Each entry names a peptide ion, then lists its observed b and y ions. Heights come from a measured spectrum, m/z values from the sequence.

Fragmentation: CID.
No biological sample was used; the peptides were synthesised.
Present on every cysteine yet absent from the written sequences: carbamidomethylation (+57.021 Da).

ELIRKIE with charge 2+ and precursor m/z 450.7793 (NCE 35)
148.060	14	y1
243.134	7	b2
261.145	21	y2
329.716	14	y5²⁺
377.253	100	b6²⁺
386.258	43	y6²⁺
545.341	14	y4
640.414	36	b5
658.425	36	y5
753.498	21	b6

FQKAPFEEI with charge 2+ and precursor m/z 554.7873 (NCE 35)
261.145	10	y2
276.134	45	b2
390.187	15	y3
404.229	13	b3
424.719	12	b7²⁺
475.266	58	b4
481.253	8	y8²⁺
489.240	100	b8²⁺
537.255	27	y4
572.319	3	b5
634.308	42	y5
705.345	35	y6
719.388	12	b6
833.440	85	y7
848.430	40	b7
961.499	4	y8
977.473	17	b8

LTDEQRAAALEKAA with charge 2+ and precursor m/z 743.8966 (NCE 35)
289.187	3	y3
418.230	4	y4
443.225	1	b8²⁺
478.743	1	b9²⁺
514.796	5	y10²⁺
531.314	2	y5
535.285	3	b10²⁺
579.317	9	y11²⁺
587.267	1	b5
599.807	3	b11²⁺
602.351	4	y6
636.831	5	y12²⁺
663.854	5	b12²⁺
673.388	4	y7
687.355	2	y13²⁺
699.373	100	b13²⁺
814.405	3	b7
885.442	13	b8
956.480	15	b9
1028.585	2	y10
1069.564	31	b10
1198.606	40	b11
1326.701	1	b12

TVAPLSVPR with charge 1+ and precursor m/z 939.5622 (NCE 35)
272.172	22	y2
369.213	47	b4
371.240	19	y3
458.272	28	y4
482.297	13	b5
569.329	10	b6
571.356	3	y5
668.409	100	y6
739.446	26	y7
838.515	20	y8

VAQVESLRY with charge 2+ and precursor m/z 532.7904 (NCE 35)
171.113	7	b2
182.081	14	y1
269.653	6	y4²⁺
299.171	35	b3
334.174	1	y5²⁺
338.182	27	y2
383.708	2	y6²⁺
398.240	24	b4
442.253	100	b8²⁺
447.738	69	y7²⁺
451.266	21	y3
483.256	9	y8²⁺
538.298	34	y4
614.314	7	b6
667.341	68	y5
727.398	6	b7
766.409	60	y6
883.500	34	b8
894.468	17	y7
965.505	7	y8

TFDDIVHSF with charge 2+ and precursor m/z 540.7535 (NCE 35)
166.086	2	y1
249.123	25	b2
253.118	3	y2
364.150	8	b3
390.177	15	y3
458.214	4	b8²⁺
479.177	6	b4
489.246	22	y4
490.230	10	y8²⁺
592.261	7	b5
602.330	7	y5
691.330	5	b6
717.357	13	y6
828.389	5	b7
832.384	100	y7
915.421	4	b8
979.452	2	y8